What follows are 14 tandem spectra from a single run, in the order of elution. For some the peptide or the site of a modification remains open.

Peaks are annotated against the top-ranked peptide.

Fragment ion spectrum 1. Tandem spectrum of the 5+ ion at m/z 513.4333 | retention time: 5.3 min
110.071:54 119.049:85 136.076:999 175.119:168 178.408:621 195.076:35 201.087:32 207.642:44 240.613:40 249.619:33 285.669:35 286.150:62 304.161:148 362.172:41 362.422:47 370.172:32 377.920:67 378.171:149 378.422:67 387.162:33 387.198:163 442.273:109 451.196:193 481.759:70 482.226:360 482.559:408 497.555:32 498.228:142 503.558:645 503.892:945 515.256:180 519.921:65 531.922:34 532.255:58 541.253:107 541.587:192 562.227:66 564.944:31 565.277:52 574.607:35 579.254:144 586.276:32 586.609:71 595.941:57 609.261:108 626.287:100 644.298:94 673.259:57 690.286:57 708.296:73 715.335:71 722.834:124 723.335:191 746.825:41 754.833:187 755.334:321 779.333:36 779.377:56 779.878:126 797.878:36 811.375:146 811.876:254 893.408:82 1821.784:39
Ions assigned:
110.071 imm(H)
136.076 imm(Y)
175.119 y1
285.669 b2^2+
286.150 y2-H2O
304.161 y2
387.162 internal DRD
387.198 y3-CH4SO
442.273 b1
451.196 y3
503.558 b9^3+
503.892 b9^3+ 13C
515.256 y4-CH4SO
541.253 b10^3+
541.587 b10^3+ 13C
562.227 y4-NH3
579.254 y4
644.298 y5-CH4SO
690.286 y5-H2O
708.296 y5
715.335 y6-CH4SO
754.833 b9^2+
755.334 b9^2+ 13C
779.333 y6
811.375 b10^2+
811.876 b10^2+ 13C
Rank 1: (+304.21)-HQHM(+31.99)HDRDDLYAEQM(+15.99)ER
P(correct): 85%
Formula: C98[13C]7H160N32[15N]2O37S2
Calculated monoisotopic mass: 2562.1301 Da
Bonds covered: 10 of 16
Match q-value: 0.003
From protein: FACT complex subunit SPT16 (SUPT16H, Q9Y5B9)
Residues whose order the peaks leave open: H3-D9

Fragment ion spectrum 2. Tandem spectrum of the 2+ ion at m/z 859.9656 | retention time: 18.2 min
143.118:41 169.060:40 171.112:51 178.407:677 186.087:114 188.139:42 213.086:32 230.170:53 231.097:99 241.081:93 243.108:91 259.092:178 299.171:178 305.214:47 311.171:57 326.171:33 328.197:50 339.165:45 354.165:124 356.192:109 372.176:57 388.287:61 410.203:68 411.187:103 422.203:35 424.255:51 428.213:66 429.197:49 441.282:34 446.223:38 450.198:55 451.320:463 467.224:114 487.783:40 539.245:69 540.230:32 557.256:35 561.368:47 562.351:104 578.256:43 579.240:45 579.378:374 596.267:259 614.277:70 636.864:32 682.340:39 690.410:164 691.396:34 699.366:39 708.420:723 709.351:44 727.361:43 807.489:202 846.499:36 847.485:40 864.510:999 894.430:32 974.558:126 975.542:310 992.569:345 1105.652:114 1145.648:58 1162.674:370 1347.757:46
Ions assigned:
143.118 internal LG-CO
171.112 internal LG
186.087 internal GQ
231.097 a2
241.081 b2-H2O
243.108 internal GQG
259.092 b2
299.171 internal LGQ
305.214 tag ion
354.165 b3-H2O
356.192 internal LGQG
372.176 b3
411.187 b4-H2O
428.213 internal ELGQ
429.197 b4
451.320 y1
487.783 y6-H2O^2+
539.245 b5-H2O
540.230 b5-NH3
557.256 b5
561.368 y2-H2O
562.351 y2-NH3
579.378 y2
596.267 b6-H2O
614.277 b6
636.864 y9-H2O^2+
690.410 y3-H2O
691.396 y3-NH3
699.366 a7
708.420 y3
709.351 b7-H2O
727.361 b7
807.489 y4
846.499 y5-H2O
847.485 y5-NH3
864.510 y5
894.430 b9-H2O
974.558 y6-H2O
975.542 y6-NH3
992.569 y6
1105.652 y7
1145.648 y8-NH3
1162.674 y8
1347.757 y10
Rank 1: EELGQGLQGVEQK(+304.21)
P(correct): 99%
Formula: C67[13C]7H124N18[15N]2O26
Calculated monoisotopic mass: 1717.9171 Da
Bonds covered: 11 of 12
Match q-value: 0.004
From protein: Cytoskeleton-associated protein 4 (CKAP4, Q07065)
Residues whose order the peaks leave open: none

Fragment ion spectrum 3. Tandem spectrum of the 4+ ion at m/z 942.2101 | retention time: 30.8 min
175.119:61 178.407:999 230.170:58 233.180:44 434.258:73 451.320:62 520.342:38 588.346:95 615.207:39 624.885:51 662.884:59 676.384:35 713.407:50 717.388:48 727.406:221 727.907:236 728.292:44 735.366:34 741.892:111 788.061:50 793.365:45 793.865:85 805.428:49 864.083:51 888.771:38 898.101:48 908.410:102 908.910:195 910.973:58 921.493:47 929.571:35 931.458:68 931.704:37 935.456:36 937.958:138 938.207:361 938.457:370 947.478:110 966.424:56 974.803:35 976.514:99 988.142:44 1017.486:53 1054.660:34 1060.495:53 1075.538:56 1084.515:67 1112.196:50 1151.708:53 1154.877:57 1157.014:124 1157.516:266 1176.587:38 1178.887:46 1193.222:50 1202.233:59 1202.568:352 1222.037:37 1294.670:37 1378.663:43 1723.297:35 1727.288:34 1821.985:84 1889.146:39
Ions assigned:
175.119 y1
434.258 b1
588.346 y5
662.884 b6^2+
676.384 b3
717.388 y6
727.406 b7^2+
727.907 b7^2+ 13C
805.428 b4
908.410 y15^2+
908.910 y15^2+ 13C
937.958 p-NH3^4+
938.207 p-NH3^4+ 13C
938.457 p-NH3^4+ 13C2
947.478 y8
1075.538 y9
1157.014 y20^2+
1157.516 y20^2+ 13C
1176.587 y10
Rank 1: (+304.21)-EIEESK(+304.21)EPGVEDTEWSNTQTEEAIQTR and a sodium ion in place of a proton (+21.982 Da), position not fixed by the fragments
P(correct): 40%

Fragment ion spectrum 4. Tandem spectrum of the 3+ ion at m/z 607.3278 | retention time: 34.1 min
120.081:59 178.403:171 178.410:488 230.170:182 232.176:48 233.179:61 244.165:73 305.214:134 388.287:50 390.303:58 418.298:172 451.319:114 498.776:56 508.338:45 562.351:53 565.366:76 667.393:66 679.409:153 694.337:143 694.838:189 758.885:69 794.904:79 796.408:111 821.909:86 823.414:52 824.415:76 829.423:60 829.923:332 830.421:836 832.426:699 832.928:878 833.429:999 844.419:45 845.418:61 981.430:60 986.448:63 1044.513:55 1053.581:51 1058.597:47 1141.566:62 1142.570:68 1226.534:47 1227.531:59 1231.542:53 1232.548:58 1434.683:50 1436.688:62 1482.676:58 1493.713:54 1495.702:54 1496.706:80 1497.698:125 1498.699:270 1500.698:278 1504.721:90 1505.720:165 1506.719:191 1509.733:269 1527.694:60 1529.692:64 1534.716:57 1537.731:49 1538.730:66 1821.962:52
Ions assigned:
120.081 imm(F)
305.214 tag ion
390.303 a1
418.298 b1
451.319 y1
562.351 y2-H2O
565.366 b2
667.393 y3
679.409 b3
1044.513 y6
1141.566 y7
1142.570 y7 13C
Rank 1: (+304.21)-LFNPPEESEK(+304.21) + a sodium ion in place of a proton (+21.982 Da) (site open)
P(correct): 40%

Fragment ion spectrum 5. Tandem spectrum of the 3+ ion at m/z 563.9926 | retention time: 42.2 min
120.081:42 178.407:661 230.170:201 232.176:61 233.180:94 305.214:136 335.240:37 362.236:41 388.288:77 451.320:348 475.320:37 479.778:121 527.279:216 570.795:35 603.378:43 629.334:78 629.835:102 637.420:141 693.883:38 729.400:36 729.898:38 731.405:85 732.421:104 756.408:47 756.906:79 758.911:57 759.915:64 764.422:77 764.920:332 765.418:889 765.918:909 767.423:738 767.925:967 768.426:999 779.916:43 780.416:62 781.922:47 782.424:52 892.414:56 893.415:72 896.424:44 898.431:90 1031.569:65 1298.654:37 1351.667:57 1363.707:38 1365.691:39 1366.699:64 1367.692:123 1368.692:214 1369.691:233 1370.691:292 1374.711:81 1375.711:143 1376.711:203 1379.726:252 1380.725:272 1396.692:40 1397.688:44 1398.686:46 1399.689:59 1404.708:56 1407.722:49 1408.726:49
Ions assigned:
305.214 tag ion
362.236 b1
451.320 y1
475.320 b2
479.778 y6^2+
603.378 b3
637.420 y3
732.421 b4
Rank 1: (+304.21)-GIQEIADSVK(+304.21) plus a sodium ion in place of a proton (+21.982 Da), site not determined
P(correct): 40%

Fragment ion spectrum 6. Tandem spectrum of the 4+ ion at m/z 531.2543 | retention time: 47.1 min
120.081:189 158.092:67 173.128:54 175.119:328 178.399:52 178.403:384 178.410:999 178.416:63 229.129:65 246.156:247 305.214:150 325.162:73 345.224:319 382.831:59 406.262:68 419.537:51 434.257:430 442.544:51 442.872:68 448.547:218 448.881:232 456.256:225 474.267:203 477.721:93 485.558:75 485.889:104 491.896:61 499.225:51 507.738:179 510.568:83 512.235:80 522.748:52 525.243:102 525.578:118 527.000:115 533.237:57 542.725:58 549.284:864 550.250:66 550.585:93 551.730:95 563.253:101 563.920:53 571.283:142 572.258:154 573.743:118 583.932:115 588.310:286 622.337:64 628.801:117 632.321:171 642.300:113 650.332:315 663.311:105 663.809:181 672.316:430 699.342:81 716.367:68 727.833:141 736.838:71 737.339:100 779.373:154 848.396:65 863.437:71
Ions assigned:
120.081 imm(F)
158.092 y1-NH3
175.119 y1
229.129 y2-NH3
246.156 y2
305.214 tag ion
345.224 y3
406.262 a1
434.257 b1
456.256 y4-H2O
474.267 y4
527.000 p-NH3^4+
549.284 b2
563.253 y9-H2O^2+
571.283 y5-NH3
572.258 y9^2+
588.310 y5
622.337 a3
628.801 y10^2+
632.321 b3-H2O
650.332 b3
663.311 y11-H2O^2+
663.809 y11-NH3^2+
672.316 y11^2+
699.342 y6-NH3
716.367 y6
727.833 y12-H2O^2+
736.838 y12^2+
737.339 y12^2+ 13C
779.373 b4
848.396 b5-H2O
863.437 y7
Rank 1: (+304.21)-EDTESLEIFQNEVAR + a calcium ion in place of two protons (+37.947 Da) (site open)
P(correct): 90%
From protein: Endoplasmic reticulum resident protein 44 (ERP44, Q9BS26)

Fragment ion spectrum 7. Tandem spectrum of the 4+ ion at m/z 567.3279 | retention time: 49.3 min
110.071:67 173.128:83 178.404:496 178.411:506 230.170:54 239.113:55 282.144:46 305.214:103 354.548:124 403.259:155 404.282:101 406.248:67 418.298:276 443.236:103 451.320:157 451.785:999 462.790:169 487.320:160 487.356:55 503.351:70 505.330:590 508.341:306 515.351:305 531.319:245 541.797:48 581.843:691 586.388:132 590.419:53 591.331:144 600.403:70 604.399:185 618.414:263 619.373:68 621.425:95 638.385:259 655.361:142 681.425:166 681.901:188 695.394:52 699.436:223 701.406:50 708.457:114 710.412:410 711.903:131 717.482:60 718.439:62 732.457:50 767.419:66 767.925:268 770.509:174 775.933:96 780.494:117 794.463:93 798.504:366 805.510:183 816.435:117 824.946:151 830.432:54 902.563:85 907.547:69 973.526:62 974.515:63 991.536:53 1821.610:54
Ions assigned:
110.071 imm(H)
239.113 internal TH
305.214 tag ion
354.548 y9^3+
406.248 y7^2+
418.298 b1
443.236 y4
462.790 y8^2+
487.320 b2-H2O
505.330 b2
531.319 y9^2+
581.843 y10^2+
590.419 a3
600.403 b3-H2O
618.414 b3
638.385 y11^2+
681.901 y12^2+
695.394 y6-NH3
701.406 y13-H2O^2+
710.412 y13^2+
732.457 b4
767.925 y14^2+
794.463 y7-NH3
816.435 y15-NH3^2+
824.946 y15^2+
907.547 y8-NH3
973.526 b7-H2O
974.515 b7-NH3
991.536 b7
Rank 1: (+304.21)-LSLNN(+0.98)GSITHLVIRPNGR
P(correct): 99%
Formula: C92[13C]7H169N29[15N]2O29
Calculated monoisotopic mass: 2265.2878 Da
Bonds covered: 12 of 17
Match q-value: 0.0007
From protein: Serine/threonine-protein phosphatase PGAM5, mitochondrial (PGAM5, Q96HS1)
Residues whose order the peaks leave open: V12-R14, P15-R18

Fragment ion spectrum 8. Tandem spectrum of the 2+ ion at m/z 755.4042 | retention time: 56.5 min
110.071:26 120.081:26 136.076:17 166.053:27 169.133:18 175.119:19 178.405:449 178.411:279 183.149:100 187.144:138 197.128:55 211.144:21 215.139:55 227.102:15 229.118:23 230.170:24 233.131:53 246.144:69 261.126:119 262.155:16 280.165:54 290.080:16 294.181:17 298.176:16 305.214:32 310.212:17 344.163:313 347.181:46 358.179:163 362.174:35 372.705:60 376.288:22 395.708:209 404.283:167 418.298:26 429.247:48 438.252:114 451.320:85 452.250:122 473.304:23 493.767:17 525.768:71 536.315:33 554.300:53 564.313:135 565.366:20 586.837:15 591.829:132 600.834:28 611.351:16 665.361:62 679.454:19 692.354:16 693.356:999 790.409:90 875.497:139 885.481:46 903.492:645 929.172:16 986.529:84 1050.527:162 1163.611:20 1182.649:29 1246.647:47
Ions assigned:
183.149 internal PI-CO
187.144 internal LT-CO
197.128 internal LT-H2O
211.144 internal PI
215.139 internal LT
227.102 internal EP
229.118 y2-NH3
233.131 internal IM(+15.99)-CO
246.144 y2
261.126 internal IM(+15.99)
290.080 internal C(+57.02)E
305.214 tag ion
344.163 internal M(+15.99)LT-H2O
358.179 internal PIM(+15.99)
362.174 internal M(+15.99)LT
376.288 a1
404.283 b1
536.315 a2
564.313 b2
665.361 a3
693.356 b3
790.409 b4
875.497 a5
885.481 b5-H2O
903.492 b5
986.529 b6-CH4SO
1050.527 b6
1163.611 b7
1246.647 b8-H2O
Rank 1: (+304.21)-VC(+57.02)EPIM(+15.99)LTIN
P(correct): 99%
Formula: C59[13C]7H113N13[15N]2O20S2
Calculated monoisotopic mass: 1508.7903 Da
Bonds covered: 8 of 9
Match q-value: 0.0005
From protein: Structural maintenance of chromosomes protein 5 (SMC5, Q8IY18)
Residues whose order the peaks leave open: I9-N10

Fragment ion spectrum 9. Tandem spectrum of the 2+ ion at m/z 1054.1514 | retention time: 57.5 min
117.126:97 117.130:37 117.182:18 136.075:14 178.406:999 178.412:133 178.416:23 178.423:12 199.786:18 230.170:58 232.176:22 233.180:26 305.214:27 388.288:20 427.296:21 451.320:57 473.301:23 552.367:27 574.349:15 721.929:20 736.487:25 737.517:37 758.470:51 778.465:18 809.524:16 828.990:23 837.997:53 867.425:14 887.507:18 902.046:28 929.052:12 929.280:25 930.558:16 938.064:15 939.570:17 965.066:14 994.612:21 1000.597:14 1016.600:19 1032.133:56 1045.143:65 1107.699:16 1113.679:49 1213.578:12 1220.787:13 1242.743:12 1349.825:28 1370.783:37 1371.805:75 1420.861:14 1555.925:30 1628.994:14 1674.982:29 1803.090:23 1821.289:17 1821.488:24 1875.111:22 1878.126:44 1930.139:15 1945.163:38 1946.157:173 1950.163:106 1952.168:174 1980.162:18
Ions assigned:
305.214 tag ion
451.320 y1
552.367 y2
721.929 b7^2+
736.487 y4
737.517 b1
778.465 b8^2+
828.990 b9^2+
887.507 y5
994.612 b3
1000.597 y6
1045.143 p-H2O^2+
1107.699 b4
1113.679 y7
1220.787 b5
1370.783 y9
1371.805 b6
1555.925 b8
Rank 1: (+304.21)-K(+304.21)QELLEALTK(+304.21) with a sodium ion in place of a proton (+21.982 Da) (unlocalised)
P(correct): 90%
From protein: X-ray repair cross-complementing protein 6 (XRCC6, P12956)

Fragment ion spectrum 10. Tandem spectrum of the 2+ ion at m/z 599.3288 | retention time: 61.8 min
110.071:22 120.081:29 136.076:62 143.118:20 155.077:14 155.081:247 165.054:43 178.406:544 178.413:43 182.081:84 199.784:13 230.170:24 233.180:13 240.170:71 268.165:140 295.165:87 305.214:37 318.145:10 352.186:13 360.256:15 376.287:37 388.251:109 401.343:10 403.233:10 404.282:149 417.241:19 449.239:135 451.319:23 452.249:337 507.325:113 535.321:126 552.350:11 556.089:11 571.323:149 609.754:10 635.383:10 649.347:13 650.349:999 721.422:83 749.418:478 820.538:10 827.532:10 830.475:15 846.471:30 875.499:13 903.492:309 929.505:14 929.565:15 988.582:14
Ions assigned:
136.076 imm(Y)
155.081 internal PG
182.081 y1
268.165 internal PGL
295.165 y2
305.214 tag ion
352.186 y3
376.287 a1
404.282 b1
449.239 y4
507.325 a2
535.321 b2
650.349 b3
721.422 a4
749.418 b4
846.471 b5
875.499 a6
903.492 b6
Rank 1: (+304.21)-VMDVPGLY
P(correct): 99%
Formula: C49[13C]7H89N9[15N]2O15S
Calculated monoisotopic mass: 1196.6436 Da
Bonds covered: 7 of 7
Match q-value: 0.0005
From protein: NADPH:adrenodoxin oxidoreductase, mitochondrial (FDXR, P22570)
Residues whose order the peaks leave open: none

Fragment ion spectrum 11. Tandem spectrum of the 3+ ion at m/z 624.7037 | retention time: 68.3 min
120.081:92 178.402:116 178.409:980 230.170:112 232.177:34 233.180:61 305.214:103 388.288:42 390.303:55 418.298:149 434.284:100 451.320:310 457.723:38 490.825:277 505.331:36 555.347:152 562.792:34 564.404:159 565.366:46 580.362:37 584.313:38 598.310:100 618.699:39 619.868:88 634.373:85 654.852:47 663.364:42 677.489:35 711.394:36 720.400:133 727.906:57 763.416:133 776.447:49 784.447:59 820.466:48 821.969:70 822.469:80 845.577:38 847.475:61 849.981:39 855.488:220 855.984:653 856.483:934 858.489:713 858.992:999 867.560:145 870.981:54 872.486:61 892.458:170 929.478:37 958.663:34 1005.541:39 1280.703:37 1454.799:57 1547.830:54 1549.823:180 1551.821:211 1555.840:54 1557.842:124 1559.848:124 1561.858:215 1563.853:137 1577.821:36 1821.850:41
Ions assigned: nothing assigned
Rank 1: unidentified

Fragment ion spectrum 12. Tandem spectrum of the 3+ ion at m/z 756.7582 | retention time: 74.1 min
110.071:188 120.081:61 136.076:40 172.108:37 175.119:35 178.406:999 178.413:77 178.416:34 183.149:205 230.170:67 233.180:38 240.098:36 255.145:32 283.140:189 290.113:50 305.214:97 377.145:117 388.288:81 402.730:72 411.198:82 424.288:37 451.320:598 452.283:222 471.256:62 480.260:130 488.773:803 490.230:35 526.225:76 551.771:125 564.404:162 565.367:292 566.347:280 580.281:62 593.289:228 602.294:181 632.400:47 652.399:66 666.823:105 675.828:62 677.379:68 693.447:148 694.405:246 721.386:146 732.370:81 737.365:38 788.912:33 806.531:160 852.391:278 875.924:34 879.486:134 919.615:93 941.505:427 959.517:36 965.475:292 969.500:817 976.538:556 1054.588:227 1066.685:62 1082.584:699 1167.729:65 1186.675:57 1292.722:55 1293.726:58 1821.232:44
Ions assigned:
120.081 imm(F)
136.076 imm(Y)
283.140 internal PGQ
305.214 tag ion
402.730 y4-H2O^2+
411.198 internal PGQQ
424.288 a1
451.320 y1
452.283 b1
480.260 y6-NH3^2+
488.773 y6^2+
526.225 internal PGQQD
565.367 b2
566.347 y2
652.399 b3
677.379 y3-NH3
694.405 y3
879.486 y5
941.505 a6
959.517 y6-NH3
969.500 b6
976.538 y6
1054.588 a7
1082.584 b7
1186.675 y8
1292.722 b9
1293.726 b9 13C
Rank 1: (+304.21)-FLSN(-17.03)GYIPIPGQQDK(+304.21)
P(correct): 70%

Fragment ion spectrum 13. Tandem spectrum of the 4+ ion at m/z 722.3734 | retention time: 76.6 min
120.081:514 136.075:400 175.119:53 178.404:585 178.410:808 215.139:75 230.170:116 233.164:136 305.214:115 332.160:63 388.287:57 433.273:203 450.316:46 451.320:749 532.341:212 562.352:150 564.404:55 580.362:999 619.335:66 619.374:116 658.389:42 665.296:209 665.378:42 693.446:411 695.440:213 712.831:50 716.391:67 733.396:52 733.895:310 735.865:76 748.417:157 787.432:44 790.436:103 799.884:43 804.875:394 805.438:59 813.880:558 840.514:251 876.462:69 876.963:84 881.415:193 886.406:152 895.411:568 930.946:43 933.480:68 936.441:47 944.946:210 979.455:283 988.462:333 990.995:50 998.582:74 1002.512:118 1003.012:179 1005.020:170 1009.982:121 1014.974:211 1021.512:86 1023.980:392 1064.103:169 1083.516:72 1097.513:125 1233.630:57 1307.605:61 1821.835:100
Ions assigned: nothing assigned
Rank 1: none found

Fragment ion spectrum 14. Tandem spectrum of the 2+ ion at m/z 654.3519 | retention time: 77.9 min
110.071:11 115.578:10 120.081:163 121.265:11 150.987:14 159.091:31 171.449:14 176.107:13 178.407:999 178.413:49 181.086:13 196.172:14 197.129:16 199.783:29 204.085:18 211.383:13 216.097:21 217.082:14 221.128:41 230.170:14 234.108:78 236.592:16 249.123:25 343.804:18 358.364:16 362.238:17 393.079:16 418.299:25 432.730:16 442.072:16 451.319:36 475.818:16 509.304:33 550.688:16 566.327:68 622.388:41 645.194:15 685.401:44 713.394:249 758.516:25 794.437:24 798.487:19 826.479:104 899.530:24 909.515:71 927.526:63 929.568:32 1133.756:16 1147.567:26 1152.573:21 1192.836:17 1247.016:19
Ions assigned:
120.081 imm(F)
216.097 y2-H2O
217.082 y2-NH3
234.108 y2
362.238 b1
509.304 b2
566.327 b3
685.401 a4
713.394 b4
798.487 a5
826.479 b5
899.530 a6
909.515 b6-H2O
927.526 b6
Rank 1: (+304.21)-GFGFITFTN
P(correct): 99%
Formula: C57[13C]7H91N11[15N]2O16
Calculated monoisotopic mass: 1306.6882 Da
Bonds covered: 7 of 8
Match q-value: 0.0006
From protein: RNA-binding protein 3 (RBM3, P98179)
Residues whose order the peaks leave open: T8-N9

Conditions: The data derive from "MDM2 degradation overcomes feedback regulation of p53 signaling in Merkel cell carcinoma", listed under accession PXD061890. Origin (species): Homo sapiens. Protein digestion was performed with trypsin. Note that the data were acquired on Orbitrap Fusion Lumos with HCD fragmentation.